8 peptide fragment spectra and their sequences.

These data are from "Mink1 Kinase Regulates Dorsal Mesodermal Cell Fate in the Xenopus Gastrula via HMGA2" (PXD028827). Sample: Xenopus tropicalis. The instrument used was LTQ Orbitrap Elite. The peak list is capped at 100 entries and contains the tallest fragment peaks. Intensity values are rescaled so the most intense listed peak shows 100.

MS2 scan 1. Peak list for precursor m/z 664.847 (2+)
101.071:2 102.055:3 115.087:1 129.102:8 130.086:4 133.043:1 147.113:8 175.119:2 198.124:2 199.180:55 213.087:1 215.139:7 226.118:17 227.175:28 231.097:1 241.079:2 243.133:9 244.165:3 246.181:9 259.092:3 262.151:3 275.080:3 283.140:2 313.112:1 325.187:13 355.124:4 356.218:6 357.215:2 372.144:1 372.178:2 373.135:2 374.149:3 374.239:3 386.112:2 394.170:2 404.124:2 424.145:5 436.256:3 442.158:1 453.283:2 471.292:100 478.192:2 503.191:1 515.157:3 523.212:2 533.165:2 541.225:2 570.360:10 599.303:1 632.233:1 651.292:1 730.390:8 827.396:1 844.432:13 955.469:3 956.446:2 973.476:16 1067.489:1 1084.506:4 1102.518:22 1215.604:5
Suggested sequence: ILEENC[Carbamidomethyl]VPQVK
Chance of being right: 0.99
Bond coverage: 10 of 10
Assignments: 147.113 y1 +K | 246.181 y2 +V | 374.239 y3 +Q | 471.292 y4 +P | 570.360 y5 +V | 730.390 y6 +C[Carbamidomethyl] | 844.432 y7 +N | 973.476 y8 +E | 1102.518 y9 +E | 1215.604 y10 +L | 227.175 b2 +IL | 356.218 b3 +E | 599.303 b5 +EN | 129.102 y1-H2O | 130.086 y1-NH3 | 357.215 y3-NH3 | 453.283 y4-H2O | 956.446 y8-NH3 | 1084.506 y9-H2O | 199.180 a2 | 198.124 internal-PQ-CO | 215.139 internal-LE-CO | 226.118 internal-PQ | 231.097 internal-EE-CO | 241.079 internal-EE-H2O | 243.133 internal-LE | 259.092 internal-EE | 275.080 internal-NC[Carbamidomethyl] | 325.187 internal-VPQ | 355.124 internal-EEN-H2O | 372.178 internal-LEE | 373.135 internal-EEN | 374.149 internal-NC[Carbamidomethyl]V | 386.112 internal-ENC[Carbamidomethyl]-H2O | 404.124 internal-ENC[Carbamidomethyl] | 503.191 internal-ENC[Carbamidomethyl]V | 533.165 internal-EENC[Carbamidomethyl] | 101.071 immonium Q | 102.055 immonium E | 133.043 immonium C(cam)

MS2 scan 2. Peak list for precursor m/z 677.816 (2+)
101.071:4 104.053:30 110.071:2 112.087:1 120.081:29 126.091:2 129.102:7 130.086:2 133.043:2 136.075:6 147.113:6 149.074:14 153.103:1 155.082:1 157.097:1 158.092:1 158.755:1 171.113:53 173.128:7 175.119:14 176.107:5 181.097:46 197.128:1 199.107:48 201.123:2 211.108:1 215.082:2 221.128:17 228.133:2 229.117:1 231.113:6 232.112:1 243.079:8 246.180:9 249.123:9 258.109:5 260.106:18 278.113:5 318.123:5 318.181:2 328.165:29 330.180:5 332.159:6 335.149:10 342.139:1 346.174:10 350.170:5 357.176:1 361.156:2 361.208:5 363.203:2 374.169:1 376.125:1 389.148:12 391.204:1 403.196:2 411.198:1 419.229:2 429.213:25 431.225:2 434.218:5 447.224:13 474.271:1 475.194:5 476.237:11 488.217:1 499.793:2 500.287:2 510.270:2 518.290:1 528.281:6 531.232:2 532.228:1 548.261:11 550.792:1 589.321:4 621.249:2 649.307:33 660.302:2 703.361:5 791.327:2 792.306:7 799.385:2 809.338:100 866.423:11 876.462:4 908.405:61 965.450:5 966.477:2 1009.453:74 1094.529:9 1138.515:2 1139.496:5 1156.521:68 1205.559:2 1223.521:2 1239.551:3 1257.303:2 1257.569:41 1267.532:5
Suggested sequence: PTFTVC[Carbamidomethyl]TNVC[Carbamidomethyl]R
Chance of being right: 0.99
Bond coverage: 10 of 10
Assignments: 175.119 y1 +R | 335.149 y2 +C[Carbamidomethyl] | 434.218 y3 +V | 548.261 y4 +N | 649.307 y5 +T | 809.338 y6 +C[Carbamidomethyl] | 908.405 y7 +V | 1009.453 y8 +T | 1156.521 y9 +F | 1257.569 y10 +T | 199.107 b2 +PT | 346.174 b3 +F | 447.224 b4 +T | 158.092 y1-NH3 | 318.123 y2-NH3 | 531.232 y4-NH3 | 791.327 y6-H2O | 792.306 y6-NH3 | 1138.515 y9-H2O | 1139.496 y9-NH3 | 1239.551 y10-H2O | 181.097 b2-H2O | 328.165 b3-H2O | 429.213 b4-H2O | 528.281 b5-H2O | 171.113 a2 | 318.181 a3 | 419.229 a4 | 173.128 internal-TV-CO | 201.123 internal-TV | 221.128 internal-TF-CO | 231.113 internal-TF-H2O | 232.112 internal-VC[Carbamidomethyl]-CO | 249.123 internal-TF | 260.106 internal-VC[Carbamidomethyl] | 332.159 internal-TFT-H2O | 350.170 internal-TFT | 361.156 internal-TVC[Carbamidomethyl] | 376.125 internal-C[Carbamidomethyl]TN | 475.194 internal-VC[Carbamidomethyl]TN | 112.087 immonium R-NH3 | 120.081 immonium F | 133.043 immonium C(cam)

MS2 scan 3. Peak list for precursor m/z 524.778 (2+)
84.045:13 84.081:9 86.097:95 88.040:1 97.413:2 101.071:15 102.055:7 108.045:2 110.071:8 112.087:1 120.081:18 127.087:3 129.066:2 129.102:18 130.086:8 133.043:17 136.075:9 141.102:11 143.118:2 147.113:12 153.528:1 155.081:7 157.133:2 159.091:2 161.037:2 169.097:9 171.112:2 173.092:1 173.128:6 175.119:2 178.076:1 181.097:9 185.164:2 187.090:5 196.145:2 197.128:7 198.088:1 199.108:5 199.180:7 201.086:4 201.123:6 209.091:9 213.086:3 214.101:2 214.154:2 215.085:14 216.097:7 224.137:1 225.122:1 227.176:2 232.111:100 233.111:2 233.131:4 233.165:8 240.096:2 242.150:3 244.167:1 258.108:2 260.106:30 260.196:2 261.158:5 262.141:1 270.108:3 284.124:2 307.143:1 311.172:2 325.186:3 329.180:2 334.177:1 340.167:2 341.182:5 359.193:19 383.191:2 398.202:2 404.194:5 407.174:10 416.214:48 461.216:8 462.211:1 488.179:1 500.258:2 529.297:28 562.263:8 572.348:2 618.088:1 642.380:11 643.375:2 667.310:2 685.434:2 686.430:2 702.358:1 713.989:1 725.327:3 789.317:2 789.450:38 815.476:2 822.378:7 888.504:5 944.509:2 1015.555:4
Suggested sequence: C[Carbamidomethyl]VFIIGPDK
Chance of being right: 0.99
Bond coverage: 7 of 8
Assignments: 147.113 y1 +K | 262.141 y2 +D | 359.193 y3 +P | 416.214 y4 +G | 529.297 y5 +I | 642.380 y6 +I | 789.450 y7 +F | 260.106 b2 +C[Carbamidomethyl]V | 407.174 b3 +F | 129.102 y1-H2O | 130.086 y1-NH3 | 341.182 y3-H2O | 398.202 y4-H2O | 133.043 a1 | 232.111 a2 | 127.087 internal-GP-CO | 143.118 internal-IG-CO | 155.081 internal-GP | 171.112 internal-IG | 199.180 internal-II-CO | 213.086 internal-PD | 227.176 internal-II | 233.165 internal-FI-CO | 261.158 internal-FI | 270.108 internal-GPD | 383.191 internal-IGPD | 84.081 immonium K-NH3 | 86.097 immonium L/I | 88.040 immonium D | 120.081 immonium F | 233.111 a2 13C | 643.375 y6 13C

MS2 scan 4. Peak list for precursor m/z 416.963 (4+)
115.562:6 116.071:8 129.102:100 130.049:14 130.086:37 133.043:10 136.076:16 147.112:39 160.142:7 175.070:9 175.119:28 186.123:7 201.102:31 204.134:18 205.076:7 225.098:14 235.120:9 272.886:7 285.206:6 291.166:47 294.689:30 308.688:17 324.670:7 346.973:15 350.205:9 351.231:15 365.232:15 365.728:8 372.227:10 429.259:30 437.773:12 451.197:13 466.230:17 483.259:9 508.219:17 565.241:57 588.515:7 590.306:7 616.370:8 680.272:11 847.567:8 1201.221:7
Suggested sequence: RKPPHIQQN[Deamidated]GGC[Carbamidomethyl]SGK
Chance of being right: 0.98
Bond coverage: 11 of 14
Assignments: 147.112 y1 +K | 204.134 y2 +G | 291.166 y3 +S | 451.197 y4 +C[Carbamidomethyl] | 508.219 y5 +G | 565.241 y6 +G | 680.272 y7 +N[Deamidated] | 285.206 b2 +RK | 616.370 b5 +PPH | 308.688 b5++ | 365.232 b6++ +I | 429.259 b7++ +Q | 129.102 y1-H2O | 130.086 y1-NH3 | 186.123 y2-H2O | 235.120 internal-PH | 133.043 immonium C(cam) | 365.728 b6++ 13C

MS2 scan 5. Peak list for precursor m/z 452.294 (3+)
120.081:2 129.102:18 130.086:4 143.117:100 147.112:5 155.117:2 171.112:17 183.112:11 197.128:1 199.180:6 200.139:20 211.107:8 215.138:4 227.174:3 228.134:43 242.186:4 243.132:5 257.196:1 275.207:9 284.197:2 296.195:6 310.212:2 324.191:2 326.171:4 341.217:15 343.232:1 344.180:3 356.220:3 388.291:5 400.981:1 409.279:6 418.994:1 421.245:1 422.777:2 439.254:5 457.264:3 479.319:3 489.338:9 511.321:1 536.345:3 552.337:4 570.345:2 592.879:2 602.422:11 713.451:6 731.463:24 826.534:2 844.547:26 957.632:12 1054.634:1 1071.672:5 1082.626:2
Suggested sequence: GILNLLQ[Deamidated]LTLKK
Chance of being right: 0.99
Bond coverage: 10 of 11
Assignments: 147.112 y1 +K | 275.207 y2 +K | 388.291 y3 +L | 489.338 y4 +T | 602.422 y5 +L | 731.463 y6 +Q[Deamidated] | 844.547 y7 +L | 422.777 y7++ | 957.632 y8 +L | 479.319 y8++ | 1071.672 y9 +N | 536.345 y9++ | 592.879 y10++ +L | 171.112 b2 +GI | 284.197 b3 +L | 511.321 b5 +NL | 129.102 y1-H2O | 130.086 y1-NH3 | 257.196 y2-H2O | 713.451 y6-H2O | 826.534 y7-H2O | 143.117 a2 | 197.128 internal-LT-H2O | 199.180 internal-IL-CO | 200.139 internal-LN-CO | 215.138 internal-LT | 227.174 internal-IL | 228.134 internal-LN | 242.186 internal-LK | 243.132 internal-LQ[Deamidated] | 326.171 internal-Q[Deamidated]LT-H2O | 341.217 internal-ILN | 343.232 internal-TLK | 344.180 internal-Q[Deamidated]LT | 356.220 internal-LLQ[Deamidated] | 457.264 internal-LQ[Deamidated]LT

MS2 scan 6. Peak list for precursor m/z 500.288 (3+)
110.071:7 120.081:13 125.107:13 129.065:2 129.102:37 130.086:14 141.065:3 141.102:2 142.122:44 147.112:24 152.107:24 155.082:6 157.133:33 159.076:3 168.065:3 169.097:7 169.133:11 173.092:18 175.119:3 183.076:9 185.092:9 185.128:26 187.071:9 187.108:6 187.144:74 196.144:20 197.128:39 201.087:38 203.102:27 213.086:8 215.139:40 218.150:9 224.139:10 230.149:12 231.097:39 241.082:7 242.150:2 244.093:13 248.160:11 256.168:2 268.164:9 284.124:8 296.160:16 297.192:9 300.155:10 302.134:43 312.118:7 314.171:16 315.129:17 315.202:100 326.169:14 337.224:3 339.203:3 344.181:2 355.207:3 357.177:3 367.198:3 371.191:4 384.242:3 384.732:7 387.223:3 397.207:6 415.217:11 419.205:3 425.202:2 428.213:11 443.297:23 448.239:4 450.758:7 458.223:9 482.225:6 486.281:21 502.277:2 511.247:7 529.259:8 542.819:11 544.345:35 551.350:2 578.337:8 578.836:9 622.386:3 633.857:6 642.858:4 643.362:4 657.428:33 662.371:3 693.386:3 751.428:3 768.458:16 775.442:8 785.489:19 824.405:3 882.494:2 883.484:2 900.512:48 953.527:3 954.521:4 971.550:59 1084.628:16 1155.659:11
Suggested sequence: LTQ[Deamidated]ALADQLTKPAK
Chance of being right: 0.99
Bond coverage: 13 of 13
Assignments: 147.112 y1 +K | 218.150 y2 +A | 315.202 y3 +P | 443.297 y4 +K | 544.345 y5 +T | 657.428 y6 +L | 785.489 y7 +Q | 900.512 y8 +D | 450.758 y8++ | 971.550 y9 +A | 486.281 y9++ | 1084.628 y10 +L | 542.819 y10++ | 1155.659 y11 +A | 578.337 y11++ | 642.858 y12++ +Q[Deamidated] | 693.386 y13++ +T | 215.139 b2 +LT | 344.181 b3 +Q[Deamidated] | 415.217 b4 +A | 129.102 y1-H2O | 130.086 y1-NH3 | 297.192 y3-H2O | 768.458 y7-NH3 | 384.242 y7-H2O++ | 384.732 y7-NH3++ | 882.494 y8-H2O | 883.484 y8-NH3 | 954.521 y9-NH3 | 633.857 y12-H2O++ | 197.128 b2-H2O | 326.169 b3-H2O | 397.207 b4-H2O | 824.405 b8-H2O | 187.144 a2 | 387.223 a4 | 141.102 internal-PA-CO | 157.133 internal-AL-CO | 159.076 internal-AD-CO | 169.097 internal-PA | 173.092 internal-Q[Deamidated]A-CO | 185.128 internal-AL | 187.071 internal-AD | 201.087 internal-Q[Deamidated]A | 203.102 internal-TQ[Deamidated]-CO | 213.086 internal-TQ[Deamidated]-H2O | 230.149 internal-TK | 231.097 internal-TQ[Deamidated] | 242.150 internal-QL | 244.093 internal-DQ | 256.168 internal-ALA | 284.124 internal-TQ[Deamidated]A-H2O | 300.155 internal-LAD | 302.134 internal-TQ[Deamidated]A | 314.171 internal-Q[Deamidated]AL | 315.129 internal-ADQ | 357.177 internal-DQL | 371.191 internal-ALAD | 428.213 internal-LADQ | 458.223 internal-DQLT | 578.836 y11++ 13C | 643.362 y12++ 13C

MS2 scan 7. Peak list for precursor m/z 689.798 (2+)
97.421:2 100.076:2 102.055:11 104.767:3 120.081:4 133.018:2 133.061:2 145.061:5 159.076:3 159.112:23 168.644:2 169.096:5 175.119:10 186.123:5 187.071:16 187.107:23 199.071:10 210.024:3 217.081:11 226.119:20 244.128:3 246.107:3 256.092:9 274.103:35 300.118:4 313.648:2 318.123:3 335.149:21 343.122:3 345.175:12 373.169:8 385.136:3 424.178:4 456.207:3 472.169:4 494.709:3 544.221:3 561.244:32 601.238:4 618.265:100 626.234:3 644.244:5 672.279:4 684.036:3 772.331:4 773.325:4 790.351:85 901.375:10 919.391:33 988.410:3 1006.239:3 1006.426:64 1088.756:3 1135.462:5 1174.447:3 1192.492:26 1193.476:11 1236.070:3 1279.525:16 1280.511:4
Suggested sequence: VSGESETAGPEC[Carbamidomethyl]R
Chance of being right: 0.99
Bond coverage: 10 of 12
Assignments: 175.119 y1 +R | 335.149 y2 +C[Carbamidomethyl] | 561.244 y4 +PE | 618.265 y5 +G | 790.351 y7 +TA | 919.391 y8 +E | 1006.426 y9 +S | 1135.462 y10 +E | 1192.492 y11 +G | 1279.525 y12 +S | 187.107 b2 +VS | 244.128 b3 +G | 373.169 b4 +E | 318.123 y2-NH3 | 544.221 y4-NH3 | 601.238 y5-NH3 | 772.331 y7-H2O | 773.325 y7-NH3 | 901.375 y8-H2O | 988.410 y9-H2O | 494.709 y9-H2O++ | 169.096 b2-H2O | 226.119 b3-H2O | 672.279 b7-H2O | 159.112 a2 | 345.175 a4 | 145.061 internal-SG | 159.076 internal-GE-CO | 187.071 internal-GE | 199.071 internal-ES-H2O | 217.081 internal-ES | 256.092 internal-SGE-H2O | 274.103 internal-SGE | 102.055 immonium E | 1193.476 y11 13C | 1280.511 y12 13C

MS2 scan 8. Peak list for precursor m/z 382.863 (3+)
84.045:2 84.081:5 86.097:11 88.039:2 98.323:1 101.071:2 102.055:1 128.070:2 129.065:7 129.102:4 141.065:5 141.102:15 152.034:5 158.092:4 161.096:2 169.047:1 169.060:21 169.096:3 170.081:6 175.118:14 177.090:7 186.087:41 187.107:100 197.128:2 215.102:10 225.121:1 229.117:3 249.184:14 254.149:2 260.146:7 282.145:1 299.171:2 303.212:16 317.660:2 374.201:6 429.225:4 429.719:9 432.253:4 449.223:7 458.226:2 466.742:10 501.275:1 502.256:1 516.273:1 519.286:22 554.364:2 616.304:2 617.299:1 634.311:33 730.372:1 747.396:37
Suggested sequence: N[Deamidated]VGQLDSEKR
Chance of being right: 0.99
Bond coverage: 8 of 9
Assignments: 175.118 y1 +R | 303.212 y2 +K | 432.253 y3 +E | 519.286 y4 +S | 260.146 y4++ | 634.311 y5 +D | 317.660 y5++ | 747.396 y6 +L | 374.201 y6++ | 466.742 y8++ +GQ | 516.273 y9++ +V | 215.102 b2 +N[Deamidated]V | 158.092 y1-NH3 | 501.275 y4-H2O | 502.256 y4-NH3 | 616.304 y5-H2O | 730.372 y6-NH3 | 429.225 y7-H2O++ | 429.719 y7-NH3++ | 458.226 y8-NH3++ | 88.039 a1 | 187.107 a2 | 186.087 internal-GQ | 229.117 internal-LD | 299.171 internal-GQL | 84.045 immonium E-H2O | 84.081 immonium K-NH3 | 86.097 immonium L/I | 101.071 immonium Q | 102.055 immonium E | 617.299 y5-H2O 13C